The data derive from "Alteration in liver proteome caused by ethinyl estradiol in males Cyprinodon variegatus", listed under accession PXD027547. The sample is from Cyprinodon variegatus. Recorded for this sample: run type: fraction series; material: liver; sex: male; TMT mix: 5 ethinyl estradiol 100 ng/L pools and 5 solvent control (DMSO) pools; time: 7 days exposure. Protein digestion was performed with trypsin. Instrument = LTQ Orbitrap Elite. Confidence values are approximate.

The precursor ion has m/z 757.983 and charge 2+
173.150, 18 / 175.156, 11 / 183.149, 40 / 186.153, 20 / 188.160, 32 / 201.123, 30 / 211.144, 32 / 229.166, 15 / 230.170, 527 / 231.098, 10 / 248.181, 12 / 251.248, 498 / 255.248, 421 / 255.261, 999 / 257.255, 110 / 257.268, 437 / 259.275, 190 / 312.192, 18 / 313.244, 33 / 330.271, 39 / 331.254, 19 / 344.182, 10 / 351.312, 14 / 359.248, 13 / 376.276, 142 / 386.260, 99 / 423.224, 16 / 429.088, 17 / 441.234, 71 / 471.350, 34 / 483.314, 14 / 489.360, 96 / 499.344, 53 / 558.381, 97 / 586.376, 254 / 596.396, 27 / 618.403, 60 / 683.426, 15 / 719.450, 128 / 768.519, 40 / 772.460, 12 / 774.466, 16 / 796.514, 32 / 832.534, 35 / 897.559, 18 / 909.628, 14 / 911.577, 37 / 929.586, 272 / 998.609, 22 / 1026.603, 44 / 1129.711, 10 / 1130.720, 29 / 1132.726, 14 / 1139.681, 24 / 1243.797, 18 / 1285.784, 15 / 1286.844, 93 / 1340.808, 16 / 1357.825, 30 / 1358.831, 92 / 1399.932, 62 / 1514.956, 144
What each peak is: 201.123 is a2, 230.170 is tag ion, 312.192 is PIT internal, 344.182 is ITE internal, 359.248 is y1-NH3, 376.276 is y1, 441.234 is PITE internal, 471.350 is y2-H2O, 489.360 is y2, 558.381 is a3, 586.376 is b3, 618.403 is y3, 683.426 is b4, 719.450 is y4, 768.519 is a5, 796.514 is b5, 832.534 is y5, 897.559 is b6, 911.577 is y6-H2O, 929.586 is y6, 998.609 is a7, 1026.603 is b7, 1139.681 is b8, 1286.844 is y7, 1399.932 is y8, 1514.956 is precursor
Interpretation: DIK[TMT6plex]PITEIK[TMT6plex]
Confidence in the match: 0.99
Modifications: a TMT 6/10/11-plex tag on K3 and a TMT 6/10/11-plex tag on K9
Backbone bonds with an ion: 8 of 8
Source protein: Fatty acid-binding protein, liver-type (A0A3Q2GN34)
Location: 34-42
Taxon: Cyprinodon variegatus